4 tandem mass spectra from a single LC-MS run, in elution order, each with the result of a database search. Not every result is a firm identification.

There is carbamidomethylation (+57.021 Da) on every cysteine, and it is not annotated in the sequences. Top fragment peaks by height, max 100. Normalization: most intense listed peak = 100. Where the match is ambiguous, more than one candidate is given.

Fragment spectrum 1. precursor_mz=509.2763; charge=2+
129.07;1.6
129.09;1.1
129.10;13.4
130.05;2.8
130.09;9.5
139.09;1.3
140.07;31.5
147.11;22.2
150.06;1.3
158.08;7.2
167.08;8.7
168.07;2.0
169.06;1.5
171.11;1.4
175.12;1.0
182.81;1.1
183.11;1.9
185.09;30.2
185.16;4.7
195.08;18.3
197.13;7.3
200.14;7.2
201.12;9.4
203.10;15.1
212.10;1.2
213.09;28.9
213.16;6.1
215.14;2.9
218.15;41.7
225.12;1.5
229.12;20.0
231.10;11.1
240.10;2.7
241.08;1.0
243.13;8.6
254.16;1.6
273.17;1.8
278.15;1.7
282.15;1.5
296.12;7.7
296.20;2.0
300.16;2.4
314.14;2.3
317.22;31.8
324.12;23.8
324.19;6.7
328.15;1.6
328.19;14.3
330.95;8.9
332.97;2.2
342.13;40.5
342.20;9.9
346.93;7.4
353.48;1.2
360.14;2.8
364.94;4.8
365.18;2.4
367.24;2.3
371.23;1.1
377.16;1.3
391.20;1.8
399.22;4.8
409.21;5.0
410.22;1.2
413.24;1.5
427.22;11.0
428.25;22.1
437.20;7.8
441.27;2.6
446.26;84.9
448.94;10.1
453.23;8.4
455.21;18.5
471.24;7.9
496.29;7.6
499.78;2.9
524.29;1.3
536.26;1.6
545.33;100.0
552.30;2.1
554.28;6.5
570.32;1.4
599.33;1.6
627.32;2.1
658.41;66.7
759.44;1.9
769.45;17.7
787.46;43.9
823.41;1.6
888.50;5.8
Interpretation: Q(deam)TELVEVAK
Confidence in the match: near certain, 99%
Mass error: -0.9 ppm
Peak assignments:
129.10 → y1-18
130.09 → y1-17
147.11 → y1
171.11 → int. VA
185.16 → int. LV-28
200.14 → y2-18
201.12 → y2-17
203.10 → a2
213.09 → b2-18
213.16 → int. LV
215.14 → int. EL-28
218.15 → y2
225.12 → int. EL-18
229.12 → int. VE
231.10 → b2
243.13 → int. EL
273.17 → y5(2+)
282.15 → int. EVA-18
300.16 → int. EVA
317.22 → y3
328.19 → int. VEV
342.13 → b3-18
360.14 → b3
399.22 → int. VEVA
428.25 → y4-18
441.27 → int. LVEV
446.26 → y4
455.21 → b4-18
471.24 → int. ELVE
545.33 → y5
554.28 → b5-18
658.41 → y6
769.45 → y7-18
787.46 → y7
888.50 → y8

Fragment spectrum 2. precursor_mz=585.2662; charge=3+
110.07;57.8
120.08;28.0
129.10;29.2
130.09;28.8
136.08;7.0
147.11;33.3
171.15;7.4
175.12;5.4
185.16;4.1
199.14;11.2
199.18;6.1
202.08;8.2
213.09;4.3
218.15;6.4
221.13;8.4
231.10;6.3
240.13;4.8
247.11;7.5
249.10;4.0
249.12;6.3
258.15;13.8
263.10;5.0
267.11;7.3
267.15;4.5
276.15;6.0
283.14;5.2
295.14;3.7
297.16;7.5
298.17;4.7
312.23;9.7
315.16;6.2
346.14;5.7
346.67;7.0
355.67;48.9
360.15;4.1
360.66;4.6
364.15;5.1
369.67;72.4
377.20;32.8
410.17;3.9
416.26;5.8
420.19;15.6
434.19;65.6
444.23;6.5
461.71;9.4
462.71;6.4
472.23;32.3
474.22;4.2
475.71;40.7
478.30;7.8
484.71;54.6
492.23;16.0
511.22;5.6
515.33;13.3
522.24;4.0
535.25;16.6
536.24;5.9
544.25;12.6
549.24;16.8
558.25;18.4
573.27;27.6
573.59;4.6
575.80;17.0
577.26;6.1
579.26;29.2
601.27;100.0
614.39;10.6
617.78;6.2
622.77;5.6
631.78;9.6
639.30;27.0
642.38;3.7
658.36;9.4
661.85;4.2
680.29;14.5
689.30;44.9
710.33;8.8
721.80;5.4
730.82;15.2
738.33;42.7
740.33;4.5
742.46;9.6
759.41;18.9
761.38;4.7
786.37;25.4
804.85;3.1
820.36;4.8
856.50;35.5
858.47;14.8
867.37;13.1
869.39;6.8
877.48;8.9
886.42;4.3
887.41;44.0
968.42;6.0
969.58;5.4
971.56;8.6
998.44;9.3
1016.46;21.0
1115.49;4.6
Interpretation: RWEEHETFFDTQ(deam)K
Confidence in the match: near certain, 99%
Mass error: +1.4 ppm
Peak assignments:
110.07 → imm. H
120.08 → imm. F
129.10 → y1-18
130.09 → y1-17
147.11 → y1
213.09 → int. ET-18
221.13 → int. TF-28
231.10 → int. ET
249.10 → int. EH-18
249.12 → int. TF
258.15 → y2-18
263.10 → int. FD
267.11 → int. EH
267.15 → int. FF-28
276.15 → y2
295.14 → int. FF
346.14 → int. FDT-18
360.66 → b5-18(2+)
364.15 → int. FDT
369.67 → b5(2+)
377.20 → y3
410.17 → int. FFD
434.19 → b6(2+)
444.23 → a3
472.23 → b3
474.22 → y4-18
475.71 → b7-18(2+)
484.71 → b7(2+)
492.23 → y4
511.22 → int. TFFD
549.24 → b8-18(2+)
558.25 → b8(2+)
573.27 → a4
577.26 → y9(2+)
579.26 → p-18(3+)
601.27 → b4
622.77 → b9-18(2+)
631.78 → b9(2+)
639.30 → y5
680.29 → b10-18(2+)
689.30 → b10(2+)
710.33 → a5
730.82 → b11-18(2+)
738.33 → b5
786.37 → y6
867.37 → b6
887.41 → y7
968.42 → b7
998.44 → y8-18
1016.46 → y8
1115.49 → b8

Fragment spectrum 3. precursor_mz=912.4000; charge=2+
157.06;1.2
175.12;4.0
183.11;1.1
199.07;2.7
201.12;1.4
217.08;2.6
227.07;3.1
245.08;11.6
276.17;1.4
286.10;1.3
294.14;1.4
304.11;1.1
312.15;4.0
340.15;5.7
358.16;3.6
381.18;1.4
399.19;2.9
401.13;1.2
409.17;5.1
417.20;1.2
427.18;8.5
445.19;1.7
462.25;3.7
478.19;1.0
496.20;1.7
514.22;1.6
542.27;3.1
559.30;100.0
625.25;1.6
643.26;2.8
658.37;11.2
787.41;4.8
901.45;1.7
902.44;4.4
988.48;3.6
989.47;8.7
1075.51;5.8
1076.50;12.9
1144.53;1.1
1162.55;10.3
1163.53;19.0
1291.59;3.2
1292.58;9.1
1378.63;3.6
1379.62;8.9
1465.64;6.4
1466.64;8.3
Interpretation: EDLSSESSSN(deam)EVPWTR
Confidence in the match: near certain, 99%
Mass error: -0.1 ppm
Peak assignments:
175.12 → y1
183.11 → int. LS-18
201.12 → int. LS
217.08 → a2
227.07 → b2-18
245.08 → b2
276.17 → y2
286.10 → int. SSE-18
304.11 → int. SSE
340.15 → b3-18
358.16 → b3
417.20 → a4
427.18 → b4-18
445.19 → b4
462.25 → y3
514.22 → b5-18
542.27 → y4-17
559.30 → y4
643.26 → b6-18
658.37 → y5
787.41 → y6
902.44 → y7
989.47 → y8
1076.50 → y9
1163.53 → y10
1292.58 → y11
1379.62 → y12
1466.64 → y13

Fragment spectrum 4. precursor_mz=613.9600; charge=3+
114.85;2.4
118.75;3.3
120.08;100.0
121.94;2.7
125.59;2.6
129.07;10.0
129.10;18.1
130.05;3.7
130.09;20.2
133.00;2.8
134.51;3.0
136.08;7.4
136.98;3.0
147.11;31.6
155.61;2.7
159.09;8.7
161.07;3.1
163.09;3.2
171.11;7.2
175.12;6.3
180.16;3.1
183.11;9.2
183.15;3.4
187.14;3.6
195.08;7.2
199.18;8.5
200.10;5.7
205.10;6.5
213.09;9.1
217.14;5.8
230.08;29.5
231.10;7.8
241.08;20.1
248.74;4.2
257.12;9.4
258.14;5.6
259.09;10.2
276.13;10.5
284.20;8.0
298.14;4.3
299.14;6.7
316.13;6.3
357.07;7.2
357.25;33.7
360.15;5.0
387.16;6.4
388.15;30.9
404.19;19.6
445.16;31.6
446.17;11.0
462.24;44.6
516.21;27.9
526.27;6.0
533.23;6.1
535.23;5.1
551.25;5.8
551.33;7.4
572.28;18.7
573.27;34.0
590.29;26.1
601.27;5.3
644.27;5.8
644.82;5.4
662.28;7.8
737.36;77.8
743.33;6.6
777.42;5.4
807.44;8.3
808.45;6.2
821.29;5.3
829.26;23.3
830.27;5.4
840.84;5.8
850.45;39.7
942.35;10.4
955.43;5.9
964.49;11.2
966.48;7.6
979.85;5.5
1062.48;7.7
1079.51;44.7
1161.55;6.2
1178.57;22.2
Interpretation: EEFGAQVN(deam)NLFQWEK
Confidence in the match: likely, 75%
Not ruled out: EEFGAQVNN(deam)LFQWEK (long shot, 10%)
These differ only in where the modification sits.
Peak assignments under the best match:
120.08 → imm. F
129.07 → int. GA
129.10 → y1-18
130.09 → y1-17
147.11 → y1
159.09 → imm. W
200.10 → int. AQ
205.10 → int. FG
230.08 → int. N(deam)N
231.10 → a2
241.08 → b2-18
257.12 → int. GAQ
258.14 → y2-18
259.09 → b2
276.13 → int. FQ
316.13 → int. WE
388.15 → b3-18
404.19 → int. FGAQ
462.24 → y3
516.21 → b5-18
572.28 → y4-18
573.27 → y4-17
590.29 → y4
644.27 → b6-18
644.82 → y10-18(2+)
662.28 → b6
737.36 → y5
743.33 → b7-18
850.45 → y6
964.49 → y7
1062.48 → y8-17
1079.51 → y8
1161.55 → y9-17
1178.57 → y9

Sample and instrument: Taxon: Homo sapiens. Enzyme used for proteolysis: trypsin. MS2 fragmentation method: HCD.